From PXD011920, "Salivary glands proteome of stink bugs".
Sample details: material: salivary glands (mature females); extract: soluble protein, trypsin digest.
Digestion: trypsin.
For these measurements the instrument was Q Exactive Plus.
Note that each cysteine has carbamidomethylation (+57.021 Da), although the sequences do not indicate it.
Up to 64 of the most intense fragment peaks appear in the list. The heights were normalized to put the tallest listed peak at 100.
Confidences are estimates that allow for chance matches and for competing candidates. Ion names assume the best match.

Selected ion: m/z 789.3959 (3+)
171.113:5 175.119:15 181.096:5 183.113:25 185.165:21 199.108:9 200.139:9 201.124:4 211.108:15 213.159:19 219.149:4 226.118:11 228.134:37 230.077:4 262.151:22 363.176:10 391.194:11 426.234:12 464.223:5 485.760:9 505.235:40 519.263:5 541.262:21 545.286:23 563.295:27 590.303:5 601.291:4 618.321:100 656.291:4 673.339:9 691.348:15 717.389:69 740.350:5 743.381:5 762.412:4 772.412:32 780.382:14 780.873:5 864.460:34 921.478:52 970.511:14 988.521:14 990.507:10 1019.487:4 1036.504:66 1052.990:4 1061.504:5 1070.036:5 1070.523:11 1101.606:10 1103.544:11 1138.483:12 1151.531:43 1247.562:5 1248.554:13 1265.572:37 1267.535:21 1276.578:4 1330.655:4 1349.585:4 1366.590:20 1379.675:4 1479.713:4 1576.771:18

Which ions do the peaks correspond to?
171.11 PT-CO internal; 175.12 y1; 181.10 PT-H2O internal; 183.11 TV-H2O internal; 185.17 VL-CO internal; 199.11 PT internal; 200.14 a2; 201.12 TV internal; 211.11 b2-NH3; 213.16 VL internal; 226.12 PQ internal; 228.13 b2; 230.08 DN internal; 262.15 y2; 363.18 PQH internal; 391.19 y3; 464.22 PQHT internal; 485.76 b9-H2O^2; 505.24 y4; 563.30 PQHTV internal; 590.30 b5; 601.29 y5-NH3; 618.32 y5; 656.29 PTLDDN internal; 673.34 b6-H2O; 691.35 b6; 717.39 y6; 740.35 y13^2; 772.41 b7-H2O; 864.46 y7; 921.48 y8; 970.51 b9-H2O; 988.52 b9; 1061.50 y19-NH3^2; 1070.04 y19^2; 1101.61 b10; 1247.56 y11-H2O; 1248.55 y11-NH3; 1265.57 y11; 1479.71 y13; 1576.77 y14

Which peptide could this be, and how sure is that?
  LNPQHTVPTLDDNGFVLNESR - 95%
  LNPQHTVPTLDNDGFVLNESR - 5%
These differ by one swap of neighbours.

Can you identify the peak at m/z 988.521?
The peak at m/z 988.521 is assigned to b9, which represents the first 9 residues (LNPQHTVPT), charge 1+.

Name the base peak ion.
For m/z 618.321, the assignment is y5: the last 5 residues (LNESR), charge 1+.